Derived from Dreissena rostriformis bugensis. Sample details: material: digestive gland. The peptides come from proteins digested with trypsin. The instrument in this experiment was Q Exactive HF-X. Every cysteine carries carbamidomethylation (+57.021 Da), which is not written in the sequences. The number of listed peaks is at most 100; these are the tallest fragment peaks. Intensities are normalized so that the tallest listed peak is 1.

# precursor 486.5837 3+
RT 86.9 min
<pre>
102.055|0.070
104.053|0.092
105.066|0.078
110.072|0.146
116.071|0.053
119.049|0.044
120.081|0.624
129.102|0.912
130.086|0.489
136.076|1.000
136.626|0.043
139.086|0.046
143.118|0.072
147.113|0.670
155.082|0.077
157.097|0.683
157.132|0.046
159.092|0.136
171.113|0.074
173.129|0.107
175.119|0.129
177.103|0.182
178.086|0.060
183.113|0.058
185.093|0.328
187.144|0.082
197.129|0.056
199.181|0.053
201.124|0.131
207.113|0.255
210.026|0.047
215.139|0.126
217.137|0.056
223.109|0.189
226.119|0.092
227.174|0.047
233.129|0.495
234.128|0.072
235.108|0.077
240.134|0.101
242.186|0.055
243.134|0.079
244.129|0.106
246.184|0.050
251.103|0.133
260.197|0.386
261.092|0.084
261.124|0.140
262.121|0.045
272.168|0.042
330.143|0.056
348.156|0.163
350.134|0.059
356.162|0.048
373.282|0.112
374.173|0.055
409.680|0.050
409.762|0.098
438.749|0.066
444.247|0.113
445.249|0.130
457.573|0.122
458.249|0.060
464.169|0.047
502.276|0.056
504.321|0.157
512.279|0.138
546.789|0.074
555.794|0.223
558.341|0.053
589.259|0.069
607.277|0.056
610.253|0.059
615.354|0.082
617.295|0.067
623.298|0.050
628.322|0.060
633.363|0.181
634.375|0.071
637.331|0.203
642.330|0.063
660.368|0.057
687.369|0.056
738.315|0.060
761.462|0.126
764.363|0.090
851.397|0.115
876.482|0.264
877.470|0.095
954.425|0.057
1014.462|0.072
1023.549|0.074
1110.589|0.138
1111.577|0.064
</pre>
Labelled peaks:
ion	m/z
Y immonium	136.076
y1-H2O	129.102
a2	157.097
y1	147.113
F immonium	120.081
internal PY-CO	233.129
y1-NH3	130.086
y2	260.197
b2	185.093
y7	876.482
internal SF-CO	207.113
y9++	555.794
y10++	637.331
internal YS-CO	223.109
y5	633.363
b3	348.156
y4	504.321
internal PY	261.124
y9	1110.589
y8++	512.279
internal YS	251.103
y6	761.462
y11+++	457.573
y3	373.282
internal DK	244.129
M immonium	104.053
internal EM	261.092
y3++	187.144
y5-H2O	615.354
internal SF	235.108
y8	1023.549
y9-H2O++	546.789
E immonium	102.055
y7++	438.749
y10-H2O++	628.322
internal PYSFD	610.253
internal SFD	350.134
b8	954.425
b3-H2O	330.143
y2-H2O	242.186
internal EML	374.173
internal LL-CO	199.181
internal EML-H2O	356.162
internal LL	227.174
Proposed peptide: SPYSFDKEMLLK (confidence 0.99)
Calculated monoisotopic mass: 1456.7272 Da
Mass error: +1.4 ppm
Protein: UspA domain-containing protein (DPMN_016795, A0A9D4S5V4)
Cleavage: one end was not made by the enzyme
Order not fixed by the main ion series: none